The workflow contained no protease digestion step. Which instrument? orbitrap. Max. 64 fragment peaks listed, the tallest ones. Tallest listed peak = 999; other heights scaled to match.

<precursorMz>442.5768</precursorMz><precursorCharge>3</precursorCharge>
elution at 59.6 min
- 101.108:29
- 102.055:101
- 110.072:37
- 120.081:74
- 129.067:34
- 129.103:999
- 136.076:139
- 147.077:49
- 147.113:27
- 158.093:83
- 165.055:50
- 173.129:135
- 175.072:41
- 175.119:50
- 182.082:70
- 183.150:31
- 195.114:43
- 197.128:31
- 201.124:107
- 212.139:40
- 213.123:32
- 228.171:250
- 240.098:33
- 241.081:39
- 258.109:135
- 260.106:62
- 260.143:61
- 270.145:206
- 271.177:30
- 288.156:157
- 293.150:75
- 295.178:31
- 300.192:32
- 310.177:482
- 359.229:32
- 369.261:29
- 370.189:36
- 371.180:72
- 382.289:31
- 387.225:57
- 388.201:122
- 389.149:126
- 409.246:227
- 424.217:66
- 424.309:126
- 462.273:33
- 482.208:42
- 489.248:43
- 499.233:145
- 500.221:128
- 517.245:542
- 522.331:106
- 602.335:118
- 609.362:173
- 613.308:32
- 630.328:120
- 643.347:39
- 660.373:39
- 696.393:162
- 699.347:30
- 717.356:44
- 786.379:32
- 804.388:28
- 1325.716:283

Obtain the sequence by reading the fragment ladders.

The neutral mass is 1324.709 Da for the 3+ precursor at m/z 442.5768.

y ions, from the C-terminus, starting at water plus a proton (19.018):
y1 182.082: +163.064 = Y
y2 310.177: +128.095 = K
y3 409.246: +99.069 = V
y4 522.331: +113.085 = L/I
y5 609.362: +87.031 = S
y6 696.393: +87.031 = S
Mass difference, last y ion to MH+: 629.32 = residues left unassigned

b series, read from the N-terminus, beginning at a proton (1.007):
b2 260.143: +259.136 = a gap that could be K + M
b3 388.201: +128.058 = Q
b4 517.245: +129.044 = E
b5 630.328: +113.083 = L/I
b6 717.356: +87.028 = S
b7 804.388: +87.032 = S

What the steps support is [gap 259.136]QELSSLVKY; they leave the rest open. I and L are not distinguished.

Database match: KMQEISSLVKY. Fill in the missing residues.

Gap 259.136 -> KM (259.135)
Its calculated mass is 1324.706 Da, and the precursor gives 1324.709.

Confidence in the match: 99%
What each peak is:
a1	101.108
immonium E	102.055
immonium Y	136.076
y2-NH3²⁺	147.077
int(IS-CO)	173.129
int(SS)	175.072
y1	182.082
int(IS)	201.124
int(VK)	228.171
int(QE-H2O)	240.098
int(QE)	258.109
int(MQ)	260.106
b2	260.143
int(ISS-H2O)	270.145
int(ISS)	288.156
y2-NH3	293.150
int(SLV)	300.192
y2	310.177
b3-H2O	370.189
b3-NH3	371.180
int(SSLV)	387.225
b3	388.201
int(MQE)	389.149
y3	409.246
a4	489.248
b4-H2O	499.233
b4-NH3	500.221
b4	517.245
y4	522.331
a5	602.335
y5	609.362
b5-NH3	613.308
b5	630.328
y6	696.393
b6-H2O	699.347
b6	717.356
b7-H2O	786.379
b7	804.388
p	1325.716